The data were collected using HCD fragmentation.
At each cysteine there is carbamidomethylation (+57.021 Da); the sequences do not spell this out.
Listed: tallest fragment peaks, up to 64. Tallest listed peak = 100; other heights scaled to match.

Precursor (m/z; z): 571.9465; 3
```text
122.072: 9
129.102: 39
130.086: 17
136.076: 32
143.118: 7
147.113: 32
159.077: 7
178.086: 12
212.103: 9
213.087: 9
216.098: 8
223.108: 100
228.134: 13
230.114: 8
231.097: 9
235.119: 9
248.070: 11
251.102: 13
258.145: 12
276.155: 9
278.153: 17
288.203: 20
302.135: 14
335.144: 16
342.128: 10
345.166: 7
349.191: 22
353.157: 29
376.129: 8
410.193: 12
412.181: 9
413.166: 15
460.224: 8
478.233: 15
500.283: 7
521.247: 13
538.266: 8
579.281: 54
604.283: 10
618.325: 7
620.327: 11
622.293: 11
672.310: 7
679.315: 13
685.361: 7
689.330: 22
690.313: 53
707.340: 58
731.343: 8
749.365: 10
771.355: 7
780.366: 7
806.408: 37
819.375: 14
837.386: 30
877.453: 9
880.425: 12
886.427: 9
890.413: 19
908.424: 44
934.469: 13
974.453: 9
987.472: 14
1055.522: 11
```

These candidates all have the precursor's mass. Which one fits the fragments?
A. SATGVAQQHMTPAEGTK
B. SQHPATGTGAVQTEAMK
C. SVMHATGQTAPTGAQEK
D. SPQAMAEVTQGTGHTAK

It's B: SQHPATGTGAVQTEAMK. How many b and y ions does each candidate match? 3 for A, 17 for B, 2 for C and 1 for D.

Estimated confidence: 99%
Identified fragments: 707.340: y6; 579.281: y5; 690.313: y6-NH3; 908.424: b10; 129.102: y1-H2O; 806.408: y7; 147.113: y1; 837.386: b9; 353.157: b3; 349.191: y3; 689.330: y6-H2O; 890.413: b10-H2O; 130.086: y1-NH3; 278.153: y2; 335.144: b3-H2O; 478.233: y4; 302.135: TEA internal; 819.375: b9-H2O; 934.469: y9; 228.134: VQ internal; 521.247: b5; 679.315: b7; 880.425: a10; 410.193: b9-H2O 2+; 622.293: b6; 604.283: b6-H2O; 877.453: y8; 212.103: QT-H2O internal; 235.119: HP internal; 231.097: TE internal; 213.087: TE-H2O internal; 230.114: QT internal; 460.224: y4-H2O; 216.098: b2; 345.166: y6-H2O 2+; 159.077: TG internal; 780.366: b8